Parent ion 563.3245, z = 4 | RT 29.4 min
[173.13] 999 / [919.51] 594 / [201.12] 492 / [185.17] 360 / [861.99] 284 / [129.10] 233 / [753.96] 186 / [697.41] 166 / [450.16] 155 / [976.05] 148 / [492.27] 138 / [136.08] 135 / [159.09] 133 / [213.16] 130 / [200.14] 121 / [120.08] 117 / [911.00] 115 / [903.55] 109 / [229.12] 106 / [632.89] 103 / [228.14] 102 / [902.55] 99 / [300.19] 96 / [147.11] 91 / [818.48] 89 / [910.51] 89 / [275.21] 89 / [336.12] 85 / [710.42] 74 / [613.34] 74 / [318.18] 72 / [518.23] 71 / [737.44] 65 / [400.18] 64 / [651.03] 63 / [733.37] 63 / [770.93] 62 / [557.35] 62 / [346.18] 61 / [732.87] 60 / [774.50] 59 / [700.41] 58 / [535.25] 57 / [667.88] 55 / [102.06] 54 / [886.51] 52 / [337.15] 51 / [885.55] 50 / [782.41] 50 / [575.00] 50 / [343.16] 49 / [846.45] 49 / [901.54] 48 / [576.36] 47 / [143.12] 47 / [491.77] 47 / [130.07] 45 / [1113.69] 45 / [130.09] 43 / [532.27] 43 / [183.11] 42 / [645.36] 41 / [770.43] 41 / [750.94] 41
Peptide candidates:
#1 SIVLDSELEIHERIELVKK [99%]
PTMs: none
Formula: C100H172N26O32
Calculated monoisotopic mass: 2249.2631 Da
Precursor error: +2.6 ppm
Explained intensity: 63%
Backbone bonds with an ion: 11 of 18
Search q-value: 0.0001
Protein match: Phosphosulfolactate synthase (comA, Q6M0J7)
Observed mass: 2249.269 Da
What each peak is:
147.11 y(1) +K
275.21 y(2) +K
576.36 y(9)++
632.89 y(10)++ +I
697.41 y(11)++ +E
753.96 y(12)++ +L
818.48 y(13)++ +E
861.99 y(14)++ +S
575.00 y(14)+++
919.51 y(15)++ +D
613.34 y(15)+++
976.05 y(16)++ +L
651.03 y(16)+++
201.12 b(2) +SI
300.19 b(3) +V
129.10 y(1)-H2O
130.09 y(1)-NH3
910.51 y(15)-H2O++
911.00 y(15)-NH3++
183.11 b(2)-H2O
173.13 a(2)
185.17 int IV-CO
213.16 int IV
229.12 int LD
102.06 E immonium

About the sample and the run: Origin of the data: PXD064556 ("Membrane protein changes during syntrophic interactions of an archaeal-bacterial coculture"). Species listed for the study: Nitratidesulfovibrio vulgaris str. Hildenborough and Methanococcus maripaludis S2. The sample: treatment: monoculture; material: whole cells; medium: CCMA medium, anaerobic, 37 °C; time: stationary phase. Proteins were cut into peptides with trypsin. Acquired on Orbitrap Exploris 480 with HCD.